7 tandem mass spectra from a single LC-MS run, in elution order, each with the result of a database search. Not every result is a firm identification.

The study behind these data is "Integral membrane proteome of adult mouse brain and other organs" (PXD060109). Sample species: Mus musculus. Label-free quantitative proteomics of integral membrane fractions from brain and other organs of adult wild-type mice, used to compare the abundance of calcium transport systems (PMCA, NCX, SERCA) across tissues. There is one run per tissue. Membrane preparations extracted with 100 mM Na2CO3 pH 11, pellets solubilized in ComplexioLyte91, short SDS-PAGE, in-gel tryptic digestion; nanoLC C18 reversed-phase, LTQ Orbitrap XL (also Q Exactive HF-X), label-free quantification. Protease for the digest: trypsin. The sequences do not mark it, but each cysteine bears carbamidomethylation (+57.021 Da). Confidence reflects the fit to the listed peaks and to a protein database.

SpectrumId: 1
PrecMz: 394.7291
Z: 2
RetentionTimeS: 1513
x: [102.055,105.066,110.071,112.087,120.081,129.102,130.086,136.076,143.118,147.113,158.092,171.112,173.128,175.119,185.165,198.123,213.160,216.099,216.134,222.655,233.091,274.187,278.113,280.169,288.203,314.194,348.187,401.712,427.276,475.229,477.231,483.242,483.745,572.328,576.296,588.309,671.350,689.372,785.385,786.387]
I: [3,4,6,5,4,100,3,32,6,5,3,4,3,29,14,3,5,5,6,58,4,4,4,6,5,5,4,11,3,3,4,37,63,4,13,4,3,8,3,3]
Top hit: VLVESNK
Estimated confidence: strong
Species: Mus musculus
Observed mass: 787.444 Da
Explained peaks: 147.113 y1 +K; 348.187 y3 +SN; 477.231 y4 +E; 576.296 y5 +V; 689.372 y6 +L; 213.160 b2 +VL; 129.102 y1-H2O; 130.086 y1-NH3; 185.165 a2; 102.055 Imm-E

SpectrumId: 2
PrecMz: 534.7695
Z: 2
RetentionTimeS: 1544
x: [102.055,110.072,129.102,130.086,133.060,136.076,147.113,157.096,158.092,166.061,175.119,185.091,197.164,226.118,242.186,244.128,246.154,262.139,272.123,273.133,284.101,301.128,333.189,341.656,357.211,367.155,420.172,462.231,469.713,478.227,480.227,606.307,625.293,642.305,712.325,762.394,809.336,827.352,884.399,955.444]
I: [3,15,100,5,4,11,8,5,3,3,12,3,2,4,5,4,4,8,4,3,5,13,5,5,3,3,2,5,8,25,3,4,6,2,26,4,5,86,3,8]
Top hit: IKDSYESAR
Estimated confidence: very strong
Species: Mus musculus
Observed mass: 1067.524 Da
Explained peaks: 175.119 y1 +R; 246.154 y2 +A; 333.189 y3 +S; 462.231 y4 +E; 625.293 y5 +Y; 712.325 y6 +S; 827.352 y7 +D; 955.444 y8 +K; 478.227 y8 2+; 242.186 b2 +IK; 357.211 b3 +D; 158.092 y1-NH3; 809.336 y7-H2O; 469.713 y8-NH3 2+; 244.128 int KD; 102.055 Imm-E; 136.076 Imm-Y

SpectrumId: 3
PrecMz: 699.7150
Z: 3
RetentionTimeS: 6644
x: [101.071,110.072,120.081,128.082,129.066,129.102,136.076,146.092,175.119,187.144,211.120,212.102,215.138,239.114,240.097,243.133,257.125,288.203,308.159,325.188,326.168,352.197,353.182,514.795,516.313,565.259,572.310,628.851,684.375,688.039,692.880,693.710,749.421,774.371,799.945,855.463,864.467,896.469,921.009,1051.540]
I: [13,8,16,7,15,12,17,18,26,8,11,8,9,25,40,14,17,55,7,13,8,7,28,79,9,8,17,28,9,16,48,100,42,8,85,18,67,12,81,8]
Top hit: QQLETLQLDGGRLEVELR
Estimated confidence: very strong
Species: Mus musculus
Observed mass: 2096.123 Da
Explained peaks: 175.119 y1 +R; 288.203 y2 +L; 516.313 y4 +VE; 514.795 y9 2+; 572.310 y10 2+ +D; 628.851 y11 2+ +L; 692.880 y12 2+ +Q; 749.421 y13 2+ +L; 799.945 y14 2+ +T; 864.467 y15 2+ +E; 921.009 y16 2+ +L; 257.125 b2 +QQ; 855.463 y15-H2O 2+; 239.114 b2-H2O; 240.097 b2-NH3; 352.197 b3-H2O; 353.182 b3-NH3; 1051.540 b9-H2O; 896.469 b16-H2O 2+; 101.071 a1; 693.710 parent-H2O 3+; 187.144 int TL-CO; 215.138 int TL; 243.133 int LE

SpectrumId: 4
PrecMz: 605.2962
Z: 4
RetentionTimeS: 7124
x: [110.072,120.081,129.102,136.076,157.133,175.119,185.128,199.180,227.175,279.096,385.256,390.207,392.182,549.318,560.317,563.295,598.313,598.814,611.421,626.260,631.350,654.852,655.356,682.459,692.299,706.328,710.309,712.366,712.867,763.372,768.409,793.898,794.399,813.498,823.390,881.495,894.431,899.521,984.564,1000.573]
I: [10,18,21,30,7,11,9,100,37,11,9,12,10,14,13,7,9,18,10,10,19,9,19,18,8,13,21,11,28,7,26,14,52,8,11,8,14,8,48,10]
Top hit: EGHVDTALALLEKEASQACM[Oxidation]TK
Estimated confidence: weak
Observed mass: 2417.156 Da
Explained peaks: 626.260 y5; 706.328 y12 2+; 710.309 b7; 823.390 b8 +L; 894.431 b9 +A; 598.313 b17 3+; 129.102 y1-H2O; 692.299 b7-H2O; 110.072 Imm-H
Likely interfering peptide: LIGNMALLPLR (2+, m/z 605.87): 175.119 y1; 227.175 b2; 385.256 y3; 611.421 y5; 682.459 y6; 813.498 y7; 984.564 y9

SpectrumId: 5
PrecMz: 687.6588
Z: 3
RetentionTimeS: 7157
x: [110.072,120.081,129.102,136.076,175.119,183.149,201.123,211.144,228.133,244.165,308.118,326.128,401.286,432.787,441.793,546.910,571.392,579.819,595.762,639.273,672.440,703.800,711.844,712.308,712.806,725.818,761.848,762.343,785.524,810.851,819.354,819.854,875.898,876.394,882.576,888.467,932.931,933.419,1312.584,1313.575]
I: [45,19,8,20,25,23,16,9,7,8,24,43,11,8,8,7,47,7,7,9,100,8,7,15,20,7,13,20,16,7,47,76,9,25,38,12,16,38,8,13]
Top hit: GGDYFVFYSHGLQASAWR
Estimated confidence: weak
Observed mass: 2059.955 Da
Explained peaks: 175.119 y1 +R; 888.467 y8; 711.844 y12 2+; 639.273 b6; 110.072 Imm-H; 120.081 Imm-F; 136.076 Imm-Y
Likely interfering peptide: GMHPNKEEHESFVDINPLTGIILR (4+, m/z 687.36): 326.128 b3; 401.286 y3; 571.392 y5; 672.440 y6; 785.524 y7; 882.576 y8

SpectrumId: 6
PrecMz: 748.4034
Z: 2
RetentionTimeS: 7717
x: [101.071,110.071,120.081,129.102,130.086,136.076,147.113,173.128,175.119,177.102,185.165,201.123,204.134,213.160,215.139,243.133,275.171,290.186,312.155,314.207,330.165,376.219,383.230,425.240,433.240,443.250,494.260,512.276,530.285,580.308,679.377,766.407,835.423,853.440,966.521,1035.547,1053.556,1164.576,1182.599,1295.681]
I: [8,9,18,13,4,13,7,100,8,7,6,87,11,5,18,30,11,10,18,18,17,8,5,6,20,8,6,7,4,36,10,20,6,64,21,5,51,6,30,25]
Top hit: TVLESISSVFGTAGK
Estimated confidence: very strong
Species: Mus musculus
Observed mass: 1494.792 Da
Explained peaks: 147.113 y1 +K; 204.134 y2 +G; 275.171 y3 +A; 376.219 y4 +T; 433.240 y5 +G; 580.308 y6 +F; 679.377 y7 +V; 766.407 y8 +S; 853.440 y9 +S; 966.521 y10 +I; 1053.556 y11 +S; 1182.599 y12 +E; 1295.681 y13 +L; 201.123 b2 +TV; 314.207 b3 +L; 443.250 b4 +E; 530.285 b5 +S; 129.102 y1-H2O; 130.086 y1-NH3; 835.423 y9-H2O; 1035.547 y11-H2O; 425.240 b4-H2O; 512.276 b5-H2O; 173.128 a2; 185.165 int VL-CO; 213.160 int VL; 215.139 int LE-CO; 243.133 int LE; 312.155 int LES-H2O; 330.165 int LES; 120.081 Imm-F

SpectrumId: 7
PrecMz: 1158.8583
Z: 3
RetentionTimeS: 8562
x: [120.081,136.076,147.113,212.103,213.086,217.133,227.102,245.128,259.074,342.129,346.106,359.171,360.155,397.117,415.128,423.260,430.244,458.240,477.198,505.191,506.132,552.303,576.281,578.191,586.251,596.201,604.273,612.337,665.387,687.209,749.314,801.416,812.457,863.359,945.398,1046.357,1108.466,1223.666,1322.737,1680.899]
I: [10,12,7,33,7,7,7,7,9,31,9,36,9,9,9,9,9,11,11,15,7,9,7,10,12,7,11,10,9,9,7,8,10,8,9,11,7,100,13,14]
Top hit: EM[Oxidation]SCYPDFPFPEDYPNFVPNSLFLEYLK
Estimated confidence: strong
Species: Mus musculus
Observed mass: 3473.553 Da
Explained peaks: 147.113 y1 +K; 423.260 y3 +YL; 552.303 y4 +E; 665.387 y5 +L; 812.457 y6 +F; 1223.666 y10; 612.337 y10 2+; 1322.737 y11 +V; 1680.899 y14 +PNF; 687.209 b5; 1046.357 b8 +PDF; 213.086 b2-CH4SO; 259.074 b2-H2O; 346.106 b3-H2O; 506.132 b4-H2O; 212.103 int PN; 217.133 int FP-CO; 227.102 int PE; 245.128 int FP; 342.129 int PED; 359.171 int PNF; 360.155 int PDF; 458.240 int PNFV; 505.191 int PEDY; 586.251 int PFPED; 604.273 int PDFPF; 749.314 int PFPEDY; 120.081 Imm-F; 136.076 Imm-Y